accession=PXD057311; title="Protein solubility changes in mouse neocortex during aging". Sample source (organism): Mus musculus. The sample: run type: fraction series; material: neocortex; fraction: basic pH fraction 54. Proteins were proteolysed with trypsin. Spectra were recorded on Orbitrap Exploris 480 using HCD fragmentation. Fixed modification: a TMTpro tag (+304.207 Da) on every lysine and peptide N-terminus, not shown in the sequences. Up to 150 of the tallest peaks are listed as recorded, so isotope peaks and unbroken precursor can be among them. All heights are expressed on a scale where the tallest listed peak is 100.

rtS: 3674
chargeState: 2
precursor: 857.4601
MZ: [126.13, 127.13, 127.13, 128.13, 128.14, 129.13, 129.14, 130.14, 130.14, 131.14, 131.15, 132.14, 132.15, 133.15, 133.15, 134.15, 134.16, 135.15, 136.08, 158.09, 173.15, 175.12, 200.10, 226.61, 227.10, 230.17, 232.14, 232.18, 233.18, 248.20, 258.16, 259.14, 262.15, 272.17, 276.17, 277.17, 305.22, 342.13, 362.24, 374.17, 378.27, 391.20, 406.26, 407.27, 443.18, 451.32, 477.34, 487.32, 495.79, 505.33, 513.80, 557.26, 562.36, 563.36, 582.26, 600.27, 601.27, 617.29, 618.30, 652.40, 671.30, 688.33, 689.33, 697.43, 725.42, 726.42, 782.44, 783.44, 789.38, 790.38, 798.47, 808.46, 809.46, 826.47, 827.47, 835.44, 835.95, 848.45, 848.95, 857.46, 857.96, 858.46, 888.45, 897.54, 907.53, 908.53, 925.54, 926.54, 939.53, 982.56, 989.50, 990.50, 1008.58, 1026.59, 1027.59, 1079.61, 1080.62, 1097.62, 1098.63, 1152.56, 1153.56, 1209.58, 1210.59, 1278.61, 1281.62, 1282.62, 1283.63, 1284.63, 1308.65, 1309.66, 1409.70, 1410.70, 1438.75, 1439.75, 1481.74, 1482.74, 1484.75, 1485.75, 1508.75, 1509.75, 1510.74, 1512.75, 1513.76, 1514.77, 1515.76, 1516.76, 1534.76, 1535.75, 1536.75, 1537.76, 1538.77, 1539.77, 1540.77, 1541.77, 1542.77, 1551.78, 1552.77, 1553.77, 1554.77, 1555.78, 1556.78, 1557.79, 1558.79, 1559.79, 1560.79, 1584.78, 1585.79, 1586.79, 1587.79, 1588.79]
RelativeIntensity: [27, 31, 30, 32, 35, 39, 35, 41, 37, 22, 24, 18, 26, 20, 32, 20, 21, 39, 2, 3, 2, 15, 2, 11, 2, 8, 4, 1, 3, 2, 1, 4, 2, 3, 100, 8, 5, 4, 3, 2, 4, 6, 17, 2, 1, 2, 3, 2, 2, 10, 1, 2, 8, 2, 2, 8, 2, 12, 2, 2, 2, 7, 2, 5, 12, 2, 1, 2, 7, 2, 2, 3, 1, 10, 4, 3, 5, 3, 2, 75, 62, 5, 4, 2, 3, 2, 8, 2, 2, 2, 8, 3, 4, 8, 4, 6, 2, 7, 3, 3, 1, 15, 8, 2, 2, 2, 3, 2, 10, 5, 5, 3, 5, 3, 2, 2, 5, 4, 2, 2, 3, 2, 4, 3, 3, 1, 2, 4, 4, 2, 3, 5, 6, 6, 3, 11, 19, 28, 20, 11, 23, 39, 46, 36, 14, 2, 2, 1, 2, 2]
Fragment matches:
y1 175.12
y2 276.17
y3 391.20
y5 617.29
y6 688.33
y7 789.38
y8 888.45
y9 989.50
y10 1152.56
y11 1209.58
y12 1308.65
b1 406.26
b2 505.33
b3 562.36
b4 725.42
b5 826.47
b6 925.54
b7 1026.59
b8 1097.62
b11 1438.75
y1-NH3 158.09
y2-H2O 258.16
y2-NH3 259.14
y3-NH3 374.17
y5-NH3 600.27
y6-NH3 671.30
b2-H2O 487.32
b5-H2O 808.46
b6-H2O 907.53
b7-H2O 1008.58
b8-H2O 1079.61
a1 378.27
a2 477.34
a4 697.43
a5 798.47
a6 897.54
prec-H2O^2+ 848.45
prec^2+ 857.46
int. PE 227.10
int. PED 342.13
int. PEDT 443.18
Y immonium 136.08
tag ion 305.22
tag reporter 126.13
tag reporter 127.13
tag reporter 127.13
tag reporter 128.13
tag reporter 128.14
tag reporter 129.13
tag reporter 129.14
tag reporter 130.14
tag reporter 130.14
tag reporter 131.14
tag reporter 131.15
tag reporter 132.14
tag reporter 132.15
tag reporter 133.15
tag reporter 133.15
tag reporter 134.15
tag reporter 134.16
tag reporter 135.15
y2 isotope 277.17
b1 isotope 407.27
b3 isotope 563.36
y5-NH3 isotope 601.27
y5 isotope 618.30
y6 isotope 689.33
b4 isotope 726.42
y7 isotope 790.38
b5-H2O isotope 809.46
b5 isotope 827.47
prec-H2O^2+ isotope 848.95
prec^2+ isotope 857.96
prec^2+ 2nd isotope 858.46
b6-H2O isotope 908.53
b6 isotope 926.54
y9 isotope 990.50
b7 isotope 1027.59
b8-H2O isotope 1080.62
b8 isotope 1098.63
y10 isotope 1153.56
y11 isotope 1210.59
y12 isotope 1309.66
b11 isotope 1439.75
Proposed sequence: TVGYTVTAPEDTR, 99%
Modified residues: only the fixed ones; Calculated monoisotopic mass: 1712.8906 Da; Matched intensity: 73%; Protein: Phosphomannomutase 2 (Pmm2, Q9Z2M7); Measured neutral mass: 1712.906 Da; Residues the ladder does not order: P9-E10